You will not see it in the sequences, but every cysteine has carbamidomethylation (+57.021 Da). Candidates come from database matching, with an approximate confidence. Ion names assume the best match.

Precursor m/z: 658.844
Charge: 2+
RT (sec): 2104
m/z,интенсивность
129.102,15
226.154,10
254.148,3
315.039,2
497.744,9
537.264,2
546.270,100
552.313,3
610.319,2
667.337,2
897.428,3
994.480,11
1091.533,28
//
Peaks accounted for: y4 (552.31) | y5 (667.34) | y7 (897.43) | y8 (994.48) | y8++ (497.74) | y9 (1091.53) | y9++ (546.27) | y10++ (610.32) | b2 (226.15) | y9-H2O++ (537.26)
Possible peptides: {"PKPPTEDTYLR": 0.99}
Formula: C59H93N15O19
Monoisotopic mass: 1315.6772 Da
Backbone bonds with an ion: 6 of 10
Taxon: Homo sapiens
Precursor neutral mass: 1315.673 Da
Order not shown by the fragments: T5-E6, T8-R11

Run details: The origin of the sample is Homo sapiens. Method used for fragmentation: HCD.